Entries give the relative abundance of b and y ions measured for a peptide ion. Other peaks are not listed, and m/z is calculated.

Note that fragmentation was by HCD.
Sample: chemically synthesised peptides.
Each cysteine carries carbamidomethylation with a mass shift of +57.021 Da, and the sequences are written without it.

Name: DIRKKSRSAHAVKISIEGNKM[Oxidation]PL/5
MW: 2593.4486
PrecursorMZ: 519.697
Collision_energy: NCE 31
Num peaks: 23
132.10 176 y1
229.15 787 y2
338.18 82 y6^2
376.19 82 y3
393.90 106 b10^3
417.57 71 b11^3
450.60 59 b12^3
486.29 82 b8^2
493.30 141 b13^3
504.29 118 y4
530.99 176 b14^3
560.00 270 b15^3
590.34 118 b10^2
597.70 247 b16^3
618.33 71 y5
625.86 106 b11^2
640.71 153 b17^3
659.72 94 b18^3
675.35 317 y6
697.73 129 b19^3
739.44 59 b13^2
740.43 999 b20^3
804.39 71 y7

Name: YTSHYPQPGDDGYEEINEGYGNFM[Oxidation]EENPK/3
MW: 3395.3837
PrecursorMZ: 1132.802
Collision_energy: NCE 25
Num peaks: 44
147.11 60 y1
244.17 460 y2
358.21 210 y3
487.25 130 y4
616.29 170 y5
622.77 110 y10^2
651.28 60 y11^2
652.27 440 b5
741.30 100 b13^2
763.33 230 y6
772.82 250 y13^2
805.82 230 b14^2
829.36 80 y14^2
870.34 779 b15^2
877.38 939 b7
893.88 100 y15^2
910.40 140 y7
926.89 589 b16^2
974.44 70 b8
983.91 270 b17^2
1024.44 180 y8
1039.94 180 y17^2
1048.43 440 b18^2
1068.45 140 y18^2
1076.94 250 b19^2
1081.46 999 y9
1146.49 130 b10
1158.47 290 b20^2
1186.98 60 b21^2
1244.00 110 b22^2
1244.53 370 y10
1260.51 599 y22^2
1261.51 579 b11
1301.55 859 y11
1318.53 180 b12
1373.07 150 y24^2
1430.59 190 y12
1481.60 150 b13
1544.63 470 y13
1610.64 90 b14
1657.72 100 y14
1739.68 90 b15
1852.77 170 b16
1966.81 60 b17

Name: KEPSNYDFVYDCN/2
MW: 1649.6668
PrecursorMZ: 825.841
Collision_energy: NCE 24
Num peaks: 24
133.06 170 y1
258.14 80 b2
293.09 859 y2
408.12 519 y3
442.23 40 b4
491.22 40 b8^2
540.75 100 b9^2
556.27 70 b5
571.18 699 y4
622.29 70 b10^2
670.25 190 y5
679.80 130 b11^2
719.34 150 b6
759.81 120 b12^2
817.32 220 y6
834.36 190 b7
932.35 40 y7
981.43 310 b8
1080.50 999 b9
1095.41 20 y8
1243.56 410 b10
1358.59 260 b11
1393.54 80 y11
1518.62 10 b12

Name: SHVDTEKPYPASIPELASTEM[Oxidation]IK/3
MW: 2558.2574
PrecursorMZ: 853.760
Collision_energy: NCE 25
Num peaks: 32
225.10 190 b2
324.17 110 b3
407.23 20 y3
439.19 40 b4
529.25 30 b9^2
567.79 719 y10^2
613.30 80 b11^2
624.33 50 y11^2
656.81 270 b12^2
669.28 50 b6
713.35 699 b13^2
724.35 120 y6
751.89 40 y14^2
795.39 120 y7
797.38 50 b7
826.40 80 b15^2
882.94 100 b16^2
908.48 90 y8
918.46 70 b17^2
961.98 20 b18^2
1012.50 20 b19^2
1037.52 40 y9
1057.49 80 b9
1061.04 20 y19^2
1118.56 120 y20^2
1134.57 999 y10
1168.09 150 y21^2
1225.58 20 b11
1312.62 40 b12
1334.69 20 y12
1425.70 270 b13
1502.78 20 y14

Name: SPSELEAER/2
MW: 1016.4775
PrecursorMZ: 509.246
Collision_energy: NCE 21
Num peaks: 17
175.12 90 y1
185.09 400 b2
272.12 210 b3
304.16 40 y2
375.20 140 y3
401.17 549 b4
417.20 220 y7^2
465.73 999 y8^2
504.24 450 y4
514.25 170 b5
617.33 969 y5
643.29 80 b6
714.33 30 b7
746.37 260 y6
833.40 639 y7
843.37 40 b8
930.45 30 y8

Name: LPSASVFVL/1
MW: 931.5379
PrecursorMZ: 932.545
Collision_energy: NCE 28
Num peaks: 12
211.14 90 b2
231.17 50 y2
298.18 80 b3
369.21 300 b4
378.24 60 y3
456.25 420 b5
555.31 949 b6
564.34 20 y5
635.38 10 y6
702.38 999 b7
801.45 899 b8
819.46 190 y8

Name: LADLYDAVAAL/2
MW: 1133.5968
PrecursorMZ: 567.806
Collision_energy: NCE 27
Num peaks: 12
132.10 999 y1
185.13 210 b2
203.14 979 y2
274.18 220 y3
300.16 230 b3
413.24 50 b4
576.30 50 b5
691.33 80 b6
762.37 519 b7
861.44 549 b8
932.47 410 b9
1003.51 70 b10

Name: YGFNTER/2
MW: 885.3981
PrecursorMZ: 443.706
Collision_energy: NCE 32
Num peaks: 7
175.12 310 y1
221.09 140 b2
304.16 40 y2
405.21 140 y3
519.25 380 y4
666.32 360 y5
723.34 999 y6

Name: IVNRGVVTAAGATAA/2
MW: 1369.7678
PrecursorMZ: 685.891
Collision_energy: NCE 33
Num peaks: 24
161.09 470 y2
213.16 140 b2
262.14 300 y3
327.20 30 b3
333.18 40 y4
420.26 220 b8^2
455.78 579 b9^2
461.24 40 y6
483.30 80 b4
491.30 450 b10^2
519.81 789 b11^2
540.33 60 b5
555.32 110 b12^2
605.85 270 b13^2
639.39 380 b6
641.37 50 b14^2
738.46 779 b7
839.51 370 b8
910.55 849 b9
981.58 999 b10
1038.61 829 b11
1109.64 789 b12
1158.62 50 y13
1210.69 220 b13

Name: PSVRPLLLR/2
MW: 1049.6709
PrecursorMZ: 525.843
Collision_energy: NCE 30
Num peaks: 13
175.12 999 y1
185.09 130 b2
284.16 40 b3
288.20 20 y2
382.24 140 b7^2
433.80 120 y7^2
438.79 20 b8^2
440.26 180 b4
477.32 80 y8^2
611.42 480 y5
650.40 90 b6
763.48 340 b7
876.57 619 b8